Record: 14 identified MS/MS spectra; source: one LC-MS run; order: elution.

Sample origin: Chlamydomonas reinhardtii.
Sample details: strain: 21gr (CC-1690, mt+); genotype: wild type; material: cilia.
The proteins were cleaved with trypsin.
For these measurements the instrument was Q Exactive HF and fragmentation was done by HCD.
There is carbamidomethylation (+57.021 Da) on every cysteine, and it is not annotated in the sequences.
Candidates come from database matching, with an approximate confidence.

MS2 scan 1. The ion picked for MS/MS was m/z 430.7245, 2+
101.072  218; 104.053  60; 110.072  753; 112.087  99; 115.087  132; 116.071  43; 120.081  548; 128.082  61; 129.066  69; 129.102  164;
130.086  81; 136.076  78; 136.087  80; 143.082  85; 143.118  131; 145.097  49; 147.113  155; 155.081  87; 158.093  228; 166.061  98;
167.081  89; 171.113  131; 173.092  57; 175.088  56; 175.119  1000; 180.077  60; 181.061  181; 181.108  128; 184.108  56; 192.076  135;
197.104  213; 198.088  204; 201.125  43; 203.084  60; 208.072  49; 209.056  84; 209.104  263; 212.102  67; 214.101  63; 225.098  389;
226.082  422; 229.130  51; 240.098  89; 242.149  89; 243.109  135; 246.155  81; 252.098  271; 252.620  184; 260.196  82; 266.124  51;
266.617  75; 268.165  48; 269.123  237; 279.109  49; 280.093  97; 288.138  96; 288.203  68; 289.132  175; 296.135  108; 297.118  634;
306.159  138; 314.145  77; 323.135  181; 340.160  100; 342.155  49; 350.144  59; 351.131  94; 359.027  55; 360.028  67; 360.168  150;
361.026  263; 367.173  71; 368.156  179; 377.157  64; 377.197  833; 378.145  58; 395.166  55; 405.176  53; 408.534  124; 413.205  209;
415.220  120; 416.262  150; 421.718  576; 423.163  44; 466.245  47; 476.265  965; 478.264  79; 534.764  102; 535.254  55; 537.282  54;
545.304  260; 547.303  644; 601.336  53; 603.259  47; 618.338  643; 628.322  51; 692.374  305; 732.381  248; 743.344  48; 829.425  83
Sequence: QNAAVAMR, probability 99%
Share of listed intensity explained: 52%
Annotation: 175.119 (y1 +R), 306.159 (y2 +M), 377.197 (y3 +A), 476.265 (y4 +V), 547.303 (y5 +A), 618.338 (y6 +A), 732.381 (y7 +N), 243.109 (b2 +QN), 314.145 (b3 +A), 158.093 (y1-NH3), 289.132 (y2-NH3), 360.168 (y3-NH3), 225.098 (b2-H2O), 226.082 (b2-NH3), 296.135 (b3-H2O), 297.118 (b3-NH3), 367.173 (b4-H2O), 368.156 (b4-NH3), 466.245 (b5-H2O), 537.282 (b6-H2O), 101.072 (a1), 421.718 (precursor-H2O²⁺), 115.087 (AA-CO internal), 143.082 (AA internal), 143.118 (AV-CO internal), 171.113 (AV internal), 175.088 (AM-CO internal), 203.084 (AM internal), 242.149 (AAV internal), 104.053 (immonium M), 112.087 (immonium R-NH3)

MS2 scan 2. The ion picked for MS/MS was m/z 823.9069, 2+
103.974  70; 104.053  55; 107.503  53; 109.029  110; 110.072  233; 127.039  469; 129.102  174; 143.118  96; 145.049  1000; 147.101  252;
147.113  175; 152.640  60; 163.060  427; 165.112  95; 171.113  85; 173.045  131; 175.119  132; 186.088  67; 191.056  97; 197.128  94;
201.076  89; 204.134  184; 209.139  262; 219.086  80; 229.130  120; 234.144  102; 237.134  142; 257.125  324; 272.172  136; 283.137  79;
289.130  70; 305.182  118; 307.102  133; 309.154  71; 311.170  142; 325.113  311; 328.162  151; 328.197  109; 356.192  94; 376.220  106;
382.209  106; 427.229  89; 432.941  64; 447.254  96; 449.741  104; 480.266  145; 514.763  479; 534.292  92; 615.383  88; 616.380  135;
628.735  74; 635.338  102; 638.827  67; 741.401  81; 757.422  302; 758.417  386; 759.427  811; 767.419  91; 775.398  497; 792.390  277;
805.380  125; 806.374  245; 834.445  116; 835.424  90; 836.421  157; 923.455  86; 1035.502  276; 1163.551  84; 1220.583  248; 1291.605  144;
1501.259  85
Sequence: VAGGAAGGAGGSGAATSAAASK, probability 99%
Share of listed intensity explained: 18%
Annotation: 147.113 (y1 +K), 234.144 (y2 +S), 305.182 (y3 +A), 376.220 (y4 +A), 447.254 (y5 +A), 534.292 (y6 +S), 635.338 (y7 +T), 1035.502 (y13), 1163.551 (y15 +GA), 1220.583 (y16 +G), 1291.605 (y17 +A), 171.113 (b2 +VA), 356.192 (b5 +GGA), 427.229 (b6 +A), 129.102 (y1-H2O), 143.118 (a2), 328.197 (a5)

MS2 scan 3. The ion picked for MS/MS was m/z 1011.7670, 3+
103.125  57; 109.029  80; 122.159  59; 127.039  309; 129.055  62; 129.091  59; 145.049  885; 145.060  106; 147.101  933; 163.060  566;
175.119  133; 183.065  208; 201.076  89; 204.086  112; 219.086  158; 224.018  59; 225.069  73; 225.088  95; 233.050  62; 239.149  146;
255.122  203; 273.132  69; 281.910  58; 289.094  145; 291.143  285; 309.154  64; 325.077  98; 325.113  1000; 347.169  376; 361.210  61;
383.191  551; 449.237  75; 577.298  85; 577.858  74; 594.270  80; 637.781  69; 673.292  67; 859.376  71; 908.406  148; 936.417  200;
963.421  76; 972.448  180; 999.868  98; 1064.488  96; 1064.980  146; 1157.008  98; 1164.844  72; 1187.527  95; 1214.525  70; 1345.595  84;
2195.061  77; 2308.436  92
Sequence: GDGDGGFDGGAGGAAGPSGVEASGASGSGGHGAHHR, probability 90%
Share of listed intensity explained: 17%
Annotation: 175.119 (y1 +R), 449.237 (y3 +HH), 577.298 (y5 +GA), 972.448 (y10), 1187.527 (y13 +GAS), 594.270 (y13²⁺), 637.781 (y14²⁺ +S), 1345.595 (y15 +A), 673.292 (y15²⁺), 859.376 (y19²⁺), 936.417 (y21²⁺ +GP), 1064.488 (y25²⁺), 1157.008 (y28²⁺ +GGA), 1214.525 (y29²⁺ +D), 963.421 (y22-NH3²⁺), 145.060 (a2)

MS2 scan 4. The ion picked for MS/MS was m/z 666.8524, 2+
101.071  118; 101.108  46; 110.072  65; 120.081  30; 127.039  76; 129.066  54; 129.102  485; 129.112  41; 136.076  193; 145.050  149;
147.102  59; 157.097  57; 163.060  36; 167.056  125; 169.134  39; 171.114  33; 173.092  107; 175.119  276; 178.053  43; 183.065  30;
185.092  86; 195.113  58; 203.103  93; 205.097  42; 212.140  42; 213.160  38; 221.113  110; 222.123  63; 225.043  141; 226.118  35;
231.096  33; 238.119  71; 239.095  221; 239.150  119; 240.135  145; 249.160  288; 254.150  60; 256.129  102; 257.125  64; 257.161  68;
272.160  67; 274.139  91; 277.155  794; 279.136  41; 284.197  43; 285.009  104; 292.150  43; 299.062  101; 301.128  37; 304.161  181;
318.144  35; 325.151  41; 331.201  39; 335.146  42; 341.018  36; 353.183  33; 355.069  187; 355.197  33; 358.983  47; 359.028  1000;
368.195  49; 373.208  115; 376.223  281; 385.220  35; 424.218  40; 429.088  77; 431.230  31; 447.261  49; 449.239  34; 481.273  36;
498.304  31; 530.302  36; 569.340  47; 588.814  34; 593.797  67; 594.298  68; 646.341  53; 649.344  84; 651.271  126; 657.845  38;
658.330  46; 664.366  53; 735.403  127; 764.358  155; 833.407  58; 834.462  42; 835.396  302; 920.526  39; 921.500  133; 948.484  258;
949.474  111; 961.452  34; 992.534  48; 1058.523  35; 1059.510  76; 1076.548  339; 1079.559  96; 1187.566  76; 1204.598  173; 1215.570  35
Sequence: KQQLALSMEER, probability 99%
Share of listed intensity explained: 32%
Annotation: 175.119 (y1 +R), 304.161 (y2 +E), 651.271 (y5 +SME), 764.358 (y6 +L), 835.396 (y7 +A), 948.484 (y8 +L), 1076.548 (y9 +Q), 1204.598 (y10 +Q), 257.161 (b2 +KQ), 385.220 (b3 +Q), 498.304 (b4 +L), 569.340 (b5 +A), 1058.523 (y9-H2O), 1059.510 (y9-NH3), 1187.566 (y10-NH3), 593.797 (y10-H2O²⁺), 239.150 (b2-H2O), 240.135 (b2-NH3), 368.195 (b3-NH3), 481.273 (b4-NH3), 376.223 (b7-H2O²⁺), 101.108 (a1), 657.845 (precursor-H2O²⁺), 658.330 (precursor-NH3²⁺), 254.150 (ALS-H2O internal), 272.160 (ALS internal), 101.071 (immonium Q), 129.112 (immonium R), 594.298 (y10-H2O²⁺+i)
Likely interfering peptide: ASPSASVASSTLTR (2+, m/z 667.85): 256.129 (b3), 664.366 (y6), 735.403 (y7), 834.462 (y8), 921.500 (y9), 992.534 (y10)

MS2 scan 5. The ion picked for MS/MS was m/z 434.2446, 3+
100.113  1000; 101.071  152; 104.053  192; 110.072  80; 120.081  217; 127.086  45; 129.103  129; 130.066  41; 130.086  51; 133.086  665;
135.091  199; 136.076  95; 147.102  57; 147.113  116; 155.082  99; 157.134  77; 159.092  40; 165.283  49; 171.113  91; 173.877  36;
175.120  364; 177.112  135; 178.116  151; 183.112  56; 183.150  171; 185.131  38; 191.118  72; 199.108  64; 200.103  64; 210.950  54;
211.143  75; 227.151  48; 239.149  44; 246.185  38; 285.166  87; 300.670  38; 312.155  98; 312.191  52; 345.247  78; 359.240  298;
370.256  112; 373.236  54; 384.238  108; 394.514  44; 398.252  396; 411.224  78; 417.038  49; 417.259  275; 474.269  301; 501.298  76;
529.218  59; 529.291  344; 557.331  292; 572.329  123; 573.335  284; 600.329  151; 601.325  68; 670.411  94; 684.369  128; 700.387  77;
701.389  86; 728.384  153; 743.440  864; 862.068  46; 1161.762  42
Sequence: RQLMAQVDAIR, probability 99%
Share of listed intensity explained: 35%
Annotation: 175.120 (y1 +R), 359.240 (y3 +AI), 474.269 (y4 +D), 573.335 (y5 +V), 701.389 (y6 +Q), 285.166 (b2 +RQ), 398.252 (b3 +L), 529.291 (b4 +M), 600.329 (b5 +A), 300.670 (b5²⁺), 728.384 (b6 +Q), 684.369 (y6-NH3), 191.118 (b3-NH3²⁺), 370.256 (a3), 501.298 (a4), 572.329 (a5), 700.387 (a6), 101.071 (immonium Q), 104.053 (immonium M)
Likely interfering peptide: TPLPDVVK (2+, m/z 434.76): 147.113 (y1), 199.108 (b2), 312.191 (b3), 345.247 (y3), 557.331 (y5), 670.411 (y6)

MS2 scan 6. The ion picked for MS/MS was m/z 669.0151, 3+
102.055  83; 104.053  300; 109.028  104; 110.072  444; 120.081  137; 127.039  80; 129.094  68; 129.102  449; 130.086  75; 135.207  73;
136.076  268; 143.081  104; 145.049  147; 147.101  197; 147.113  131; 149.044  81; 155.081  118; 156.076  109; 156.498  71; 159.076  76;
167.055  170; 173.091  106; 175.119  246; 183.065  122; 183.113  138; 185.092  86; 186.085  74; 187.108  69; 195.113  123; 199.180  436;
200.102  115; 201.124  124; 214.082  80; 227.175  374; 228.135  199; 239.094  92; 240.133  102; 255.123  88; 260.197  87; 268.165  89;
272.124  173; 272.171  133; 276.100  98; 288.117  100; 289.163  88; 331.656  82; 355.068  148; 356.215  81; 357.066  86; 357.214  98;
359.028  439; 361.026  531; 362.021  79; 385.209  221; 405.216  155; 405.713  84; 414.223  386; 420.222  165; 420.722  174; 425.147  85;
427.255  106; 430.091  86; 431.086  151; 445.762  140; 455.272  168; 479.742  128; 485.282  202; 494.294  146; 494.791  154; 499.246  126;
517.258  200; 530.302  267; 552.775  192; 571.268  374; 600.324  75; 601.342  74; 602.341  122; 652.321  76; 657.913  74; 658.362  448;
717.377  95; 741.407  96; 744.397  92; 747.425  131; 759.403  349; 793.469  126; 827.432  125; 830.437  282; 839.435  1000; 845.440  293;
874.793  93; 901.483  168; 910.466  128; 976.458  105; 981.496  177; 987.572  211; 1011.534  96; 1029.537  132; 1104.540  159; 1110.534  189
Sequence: RAGAVTSTTMGAAATGAGALNR, probability 99%
Share of listed intensity explained: 28%
Annotation: 175.119 (y1 +R), 289.163 (y2 +N), 530.302 (y5 +GAL), 601.342 (y6 +A), 658.362 (y7 +G), 759.403 (y8 +T), 830.437 (y9 +A), 901.483 (y10 +A), 1029.537 (y12 +GA), 455.272 (b5), 744.397 (b8 +TST), 845.440 (b9 +T), 517.258 (b11²⁺ +MG), 1104.540 (b12 +A), 552.775 (b12²⁺), 741.407 (y8-H2O), 1011.534 (y12-H2O), 827.432 (b9-H2O), 414.223 (b9-H2O²⁺), 479.742 (b10-H2O²⁺), 186.085 (GAG internal), 200.102 (AGA internal), 228.135 (GAV internal), 104.053 (immonium M)

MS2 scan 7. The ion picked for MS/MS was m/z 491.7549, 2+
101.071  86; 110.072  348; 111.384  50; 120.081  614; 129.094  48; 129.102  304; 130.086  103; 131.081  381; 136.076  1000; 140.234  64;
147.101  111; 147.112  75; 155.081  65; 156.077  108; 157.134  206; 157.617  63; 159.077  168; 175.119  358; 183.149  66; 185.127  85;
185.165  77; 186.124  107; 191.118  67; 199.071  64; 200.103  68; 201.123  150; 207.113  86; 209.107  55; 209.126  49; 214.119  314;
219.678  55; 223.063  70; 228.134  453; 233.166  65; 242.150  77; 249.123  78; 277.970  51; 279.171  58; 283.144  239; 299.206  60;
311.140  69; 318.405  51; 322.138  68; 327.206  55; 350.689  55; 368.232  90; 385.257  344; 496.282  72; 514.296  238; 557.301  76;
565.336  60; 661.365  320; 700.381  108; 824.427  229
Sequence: SAYFEPIR, probability 99%
Share of listed intensity explained: 50%
Annotation: 175.119 (y1 +R), 385.257 (y3 +PI), 514.296 (y4 +E), 661.365 (y5 +F), 824.427 (y6 +Y), 159.077 (b2 +SA), 322.138 (b3 +Y), 368.232 (y3-NH3), 496.282 (y4-H2O), 131.081 (a2), 283.144 (YF-CO internal), 311.140 (YF internal), 120.081 (immonium F), 136.076 (immonium Y)

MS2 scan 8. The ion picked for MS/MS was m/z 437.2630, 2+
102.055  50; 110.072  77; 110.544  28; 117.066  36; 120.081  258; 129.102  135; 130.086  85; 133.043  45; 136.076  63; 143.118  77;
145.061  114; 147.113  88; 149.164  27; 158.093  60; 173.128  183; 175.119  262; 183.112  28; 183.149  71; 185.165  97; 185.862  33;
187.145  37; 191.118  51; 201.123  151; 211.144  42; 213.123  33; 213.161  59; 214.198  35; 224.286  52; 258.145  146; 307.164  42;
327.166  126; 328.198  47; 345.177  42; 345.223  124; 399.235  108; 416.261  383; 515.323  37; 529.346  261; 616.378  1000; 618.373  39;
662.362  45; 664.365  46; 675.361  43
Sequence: SGISIAGLR, probability 99%
Share of listed intensity explained: 64%
Annotation: 175.119 (y1 +R), 345.223 (y3 +GL), 416.261 (y4 +A), 529.346 (y5 +I), 616.378 (y6 +S), 145.061 (b2 +SG), 258.145 (b3 +I), 345.177 (b4 +S), 158.093 (y1-NH3), 328.198 (y3-NH3), 399.235 (y4-NH3), 327.166 (b4-H2O), 117.066 (a2), 173.128 (IS-CO internal), 183.112 (IS-H2O internal), 201.123 (IS internal)

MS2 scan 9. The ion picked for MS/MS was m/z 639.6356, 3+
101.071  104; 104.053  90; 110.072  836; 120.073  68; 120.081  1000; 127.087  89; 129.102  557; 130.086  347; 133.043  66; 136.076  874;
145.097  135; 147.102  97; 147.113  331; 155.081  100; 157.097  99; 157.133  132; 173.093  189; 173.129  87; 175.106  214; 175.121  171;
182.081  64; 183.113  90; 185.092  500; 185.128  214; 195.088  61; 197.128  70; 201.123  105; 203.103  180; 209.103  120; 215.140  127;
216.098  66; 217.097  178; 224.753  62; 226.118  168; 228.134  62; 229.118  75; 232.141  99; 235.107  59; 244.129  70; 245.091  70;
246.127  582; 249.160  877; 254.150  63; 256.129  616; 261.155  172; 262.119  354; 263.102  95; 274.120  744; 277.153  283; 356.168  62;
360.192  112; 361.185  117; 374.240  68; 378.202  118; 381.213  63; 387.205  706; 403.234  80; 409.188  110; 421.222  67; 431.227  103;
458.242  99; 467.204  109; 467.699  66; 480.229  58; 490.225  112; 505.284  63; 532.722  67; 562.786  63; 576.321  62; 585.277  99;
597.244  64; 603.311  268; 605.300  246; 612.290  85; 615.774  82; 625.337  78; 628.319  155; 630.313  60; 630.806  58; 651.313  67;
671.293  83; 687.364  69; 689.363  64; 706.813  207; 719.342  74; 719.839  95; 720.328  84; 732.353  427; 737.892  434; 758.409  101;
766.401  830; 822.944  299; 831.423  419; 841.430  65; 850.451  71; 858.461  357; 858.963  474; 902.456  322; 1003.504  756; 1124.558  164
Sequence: FNFAHGEMAAHQAMLNK, probability 99%
Share of listed intensity explained: 27%
Annotation: 147.113 (y1 +K), 261.155 (y2 +N), 374.240 (y3 +L), 505.284 (y4 +M), 576.321 (y5 +A), 841.430 (y7 +HQ), 421.222 (y7²⁺), 719.342 (y13²⁺), 262.119 (b2 +FN), 409.188 (b3 +F), 480.229 (b4 +A), 467.699 (b8²⁺), 671.293 (b12²⁺), 706.813 (b13²⁺ +A), 129.102 (y1-H2O), 130.086 (y1-NH3), 244.129 (y2-NH3), 245.091 (b2-NH3), 274.120 (MAA internal), 101.071 (immonium Q), 104.053 (immonium M), 110.072 (immonium H), 120.081 (immonium F), 719.839 (y13²⁺+i)

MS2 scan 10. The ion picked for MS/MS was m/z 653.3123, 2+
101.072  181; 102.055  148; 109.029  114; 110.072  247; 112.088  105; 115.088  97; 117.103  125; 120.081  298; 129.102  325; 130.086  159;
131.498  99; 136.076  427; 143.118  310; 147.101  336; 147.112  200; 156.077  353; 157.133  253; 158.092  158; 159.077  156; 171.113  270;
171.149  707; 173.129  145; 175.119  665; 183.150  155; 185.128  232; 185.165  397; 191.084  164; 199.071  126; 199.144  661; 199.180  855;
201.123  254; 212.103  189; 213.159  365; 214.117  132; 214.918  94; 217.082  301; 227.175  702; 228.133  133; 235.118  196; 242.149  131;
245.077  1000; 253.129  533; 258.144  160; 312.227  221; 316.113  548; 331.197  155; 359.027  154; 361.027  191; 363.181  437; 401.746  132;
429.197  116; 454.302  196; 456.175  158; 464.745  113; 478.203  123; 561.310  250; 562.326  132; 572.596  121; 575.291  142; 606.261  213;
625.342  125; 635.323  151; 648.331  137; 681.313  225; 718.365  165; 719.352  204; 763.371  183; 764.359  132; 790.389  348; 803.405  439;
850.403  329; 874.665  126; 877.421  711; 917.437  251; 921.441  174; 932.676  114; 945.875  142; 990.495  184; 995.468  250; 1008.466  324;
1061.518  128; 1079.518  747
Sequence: DEALSAIQDGMR, probability 99%
Share of listed intensity explained: 25%
Annotation: 175.119 (y1 +R), 363.181 (y3 +GM), 478.203 (y4 +D), 606.261 (y5 +Q), 719.352 (y6 +I), 790.389 (y7 +A), 877.421 (y8 +S), 990.495 (y9 +L), 245.077 (b2 +DE), 316.113 (b3 +A), 429.197 (b4 +L), 158.092 (y1-NH3), 217.082 (a2), 101.072 (immonium Q), 102.055 (immonium E), 112.088 (immonium R-NH3)

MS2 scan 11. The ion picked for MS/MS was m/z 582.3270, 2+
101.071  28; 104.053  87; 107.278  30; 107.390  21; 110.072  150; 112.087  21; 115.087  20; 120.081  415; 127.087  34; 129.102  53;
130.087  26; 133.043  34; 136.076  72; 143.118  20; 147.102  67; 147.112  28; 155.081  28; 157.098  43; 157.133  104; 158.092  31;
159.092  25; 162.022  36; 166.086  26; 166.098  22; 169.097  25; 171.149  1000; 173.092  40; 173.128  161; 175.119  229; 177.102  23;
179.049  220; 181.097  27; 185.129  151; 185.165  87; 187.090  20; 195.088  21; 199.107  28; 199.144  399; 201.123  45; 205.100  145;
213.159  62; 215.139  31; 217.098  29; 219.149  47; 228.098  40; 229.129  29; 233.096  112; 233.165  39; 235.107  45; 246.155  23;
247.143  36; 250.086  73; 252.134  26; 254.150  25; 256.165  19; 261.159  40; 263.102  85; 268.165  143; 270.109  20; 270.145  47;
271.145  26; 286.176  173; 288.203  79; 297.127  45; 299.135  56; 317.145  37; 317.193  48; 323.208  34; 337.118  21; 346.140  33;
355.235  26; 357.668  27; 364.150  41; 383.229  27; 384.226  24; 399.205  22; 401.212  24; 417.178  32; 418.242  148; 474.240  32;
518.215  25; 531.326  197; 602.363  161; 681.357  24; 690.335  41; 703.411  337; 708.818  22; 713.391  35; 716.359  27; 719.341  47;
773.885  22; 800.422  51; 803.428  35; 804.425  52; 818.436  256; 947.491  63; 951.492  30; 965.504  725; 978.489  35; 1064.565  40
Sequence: VVFDTALTAAR, probability 99%
Share of listed intensity explained: 63%
Annotation: 175.119 (y1 +R), 246.155 (y2 +A), 317.193 (y3 +A), 418.242 (y4 +T), 531.326 (y5 +L), 602.363 (y6 +A), 703.411 (y7 +T), 818.436 (y8 +D), 965.504 (y9 +F), 1064.565 (y10 +V), 199.144 (b2 +VV), 158.092 (y1-NH3), 229.129 (y2-NH3), 401.212 (y4-NH3), 800.422 (y8-H2O), 947.491 (y9-H2O), 171.149 (a2), 155.081 (TA-H2O internal), 157.133 (AL-CO internal), 173.092 (TA internal), 185.129 (AL internal), 215.139 (LT internal), 219.149 (VF-CO internal), 235.107 (FD-CO internal), 247.143 (VF internal), 263.102 (FD internal), 268.165 (TAL-H2O internal), 286.176 (TAL internal), 346.140 (FDT-H2O internal), 364.150 (FDT internal), 112.087 (immonium R-NH3), 120.081 (immonium F)

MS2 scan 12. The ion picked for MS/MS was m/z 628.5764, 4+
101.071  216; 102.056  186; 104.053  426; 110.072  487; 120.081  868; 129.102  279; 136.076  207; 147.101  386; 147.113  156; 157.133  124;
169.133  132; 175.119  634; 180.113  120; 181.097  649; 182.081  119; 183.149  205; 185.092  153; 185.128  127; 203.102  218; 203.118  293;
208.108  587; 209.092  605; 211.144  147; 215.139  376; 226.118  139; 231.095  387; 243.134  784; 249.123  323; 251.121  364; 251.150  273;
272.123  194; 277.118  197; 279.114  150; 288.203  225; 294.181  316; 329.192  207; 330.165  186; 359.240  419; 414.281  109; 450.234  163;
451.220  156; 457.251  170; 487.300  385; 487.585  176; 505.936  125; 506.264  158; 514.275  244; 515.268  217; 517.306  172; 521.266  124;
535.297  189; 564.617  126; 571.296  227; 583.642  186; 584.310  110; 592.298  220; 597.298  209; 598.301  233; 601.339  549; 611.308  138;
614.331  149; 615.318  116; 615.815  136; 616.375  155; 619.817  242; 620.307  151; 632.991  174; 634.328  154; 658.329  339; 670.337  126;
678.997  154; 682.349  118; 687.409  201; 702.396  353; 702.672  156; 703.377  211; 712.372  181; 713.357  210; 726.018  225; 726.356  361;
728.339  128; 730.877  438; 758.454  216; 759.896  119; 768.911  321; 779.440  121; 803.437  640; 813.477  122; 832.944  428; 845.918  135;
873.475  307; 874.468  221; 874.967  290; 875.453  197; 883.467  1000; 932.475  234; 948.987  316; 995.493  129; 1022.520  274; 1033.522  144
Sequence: QPLEFMTQIRPHTETTNQALR, probability 99%
Share of listed intensity explained: 60%
Annotation: 175.119 (y1 +R), 288.203 (y2 +L), 359.240 (y3 +A), 487.300 (y4 +Q), 601.339 (y5 +N), 702.396 (y6 +T), 803.437 (y7 +T), 932.475 (y8 +E), 1033.522 (y9 +T), 634.328 (y11²⁺ +PH), 712.372 (y12²⁺ +R), 768.911 (y13²⁺ +I), 832.944 (y14²⁺ +Q), 883.467 (y15²⁺ +T), 948.987 (y16²⁺ +M), 632.991 (y16³⁺), 1022.520 (y17²⁺ +F), 226.118 (b2 +QP), 615.318 (b5 +LEF), 584.310 (y5-NH3), 703.377 (y12-H2O²⁺), 874.468 (y15-H2O²⁺), 874.967 (y15-NH3²⁺), 208.108 (b2-H2O), 209.092 (b2-NH3), 450.234 (b4-H2O), 451.220 (b4-NH3), 597.298 (b5-H2O), 728.339 (b6-H2O), 730.877 (b12-H2O²⁺), 845.918 (b14-H2O²⁺), 101.071 (a1), 157.133 (AL-CO internal), 183.149 (PL-CO internal), 185.092 (TT-H2O internal), 185.128 (AL internal), 203.102 (TT internal), 211.144 (PL internal), 215.139 (LE-CO internal), 231.095 (TE internal), 243.134 (LE internal), 249.123 (EF-CO internal), 251.121 (FM-CO internal), 277.118 (EF internal), 279.114 (FM internal), 102.056 (immonium E), 104.053 (immonium M), 110.072 (immonium H), 120.081 (immonium F)

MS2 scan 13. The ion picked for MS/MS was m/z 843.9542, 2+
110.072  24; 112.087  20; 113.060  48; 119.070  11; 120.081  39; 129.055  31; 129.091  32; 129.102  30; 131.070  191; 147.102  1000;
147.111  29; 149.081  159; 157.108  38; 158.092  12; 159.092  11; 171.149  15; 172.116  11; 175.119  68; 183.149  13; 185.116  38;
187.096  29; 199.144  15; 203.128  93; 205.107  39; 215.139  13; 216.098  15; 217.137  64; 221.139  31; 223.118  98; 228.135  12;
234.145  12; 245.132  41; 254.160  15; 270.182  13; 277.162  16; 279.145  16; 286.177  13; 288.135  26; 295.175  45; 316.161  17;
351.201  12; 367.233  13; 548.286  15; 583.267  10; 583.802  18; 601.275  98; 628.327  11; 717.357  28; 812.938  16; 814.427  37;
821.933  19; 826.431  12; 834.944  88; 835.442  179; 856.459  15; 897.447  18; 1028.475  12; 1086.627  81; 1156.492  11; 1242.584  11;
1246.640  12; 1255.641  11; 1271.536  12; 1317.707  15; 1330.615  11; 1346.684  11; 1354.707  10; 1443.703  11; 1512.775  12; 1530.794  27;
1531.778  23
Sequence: RPTMDQILASAAVASR, probability 90%
Share of listed intensity explained: 22%
Annotation: 175.119 (y1 +R), 1086.627 (y11), 1530.794 (y15), 254.160 (b2 +RP), 601.275 (b5 +TMD), 1255.641 (b12), 628.327 (b12²⁺), 1354.707 (b13 +V), 1512.775 (b15 +AS), 157.108 (y1-H2O), 158.092 (y1-NH3), 316.161 (y3-NH3), 583.267 (b5-H2O), 548.286 (b10-H2O²⁺), 583.802 (b11-H2O²⁺), 834.944 (precursor-H2O²⁺), 835.442 (precursor-NH3²⁺), 112.087 (immonium R-NH3)

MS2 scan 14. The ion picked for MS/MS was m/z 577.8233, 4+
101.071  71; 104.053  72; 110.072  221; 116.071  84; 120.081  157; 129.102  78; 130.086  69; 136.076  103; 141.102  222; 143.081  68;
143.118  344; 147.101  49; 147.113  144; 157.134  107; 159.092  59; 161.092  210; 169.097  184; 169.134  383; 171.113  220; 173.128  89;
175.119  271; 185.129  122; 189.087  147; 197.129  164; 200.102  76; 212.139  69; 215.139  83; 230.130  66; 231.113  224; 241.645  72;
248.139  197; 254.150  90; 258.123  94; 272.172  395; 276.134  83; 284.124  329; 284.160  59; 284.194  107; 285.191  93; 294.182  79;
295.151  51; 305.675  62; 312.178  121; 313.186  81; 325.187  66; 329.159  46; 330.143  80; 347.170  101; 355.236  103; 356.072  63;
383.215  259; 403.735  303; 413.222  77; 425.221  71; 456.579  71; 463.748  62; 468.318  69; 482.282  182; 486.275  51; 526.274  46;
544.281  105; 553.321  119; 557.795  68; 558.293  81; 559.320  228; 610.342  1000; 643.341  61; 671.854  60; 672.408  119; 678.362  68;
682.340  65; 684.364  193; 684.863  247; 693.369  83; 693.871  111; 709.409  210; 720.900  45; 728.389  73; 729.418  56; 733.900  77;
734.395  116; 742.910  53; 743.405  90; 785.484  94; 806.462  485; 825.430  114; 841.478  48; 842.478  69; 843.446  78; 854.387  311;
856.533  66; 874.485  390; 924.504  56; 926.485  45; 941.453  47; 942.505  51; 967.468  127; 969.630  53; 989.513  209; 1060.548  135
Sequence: QFALTPSHLHLGTVPVGAVAHR, probability 99%
Share of listed intensity explained: 40%
Annotation: 175.119 (y1 +R), 312.178 (y2 +H), 383.215 (y3 +A), 482.282 (y4 +V), 241.645 (y4²⁺), 553.321 (y5 +A), 610.342 (y6 +G), 305.675 (y6²⁺), 709.409 (y7 +V), 806.462 (y8 +P), 403.735 (y8²⁺), 874.485 (y17²⁺), 276.134 (b2 +QF), 347.170 (b3 +A), 295.151 (y2-NH3), 258.123 (b2-H2O), 329.159 (b3-H2O), 330.143 (b3-NH3), 544.281 (b5-NH3), 557.795 (b10-H2O²⁺), 643.341 (b12-NH3²⁺), 693.369 (b13-H2O²⁺), 742.910 (b14-H2O²⁺), 101.071 (a1), 248.139 (a2), 254.150 (PVG internal), 325.187 (PVGA internal), 110.072 (immonium H), 120.081 (immonium F), 558.293 (b10-H2O²⁺+i), 693.871 (b13-H2O²⁺+i), 743.405 (b14-H2O²⁺+i)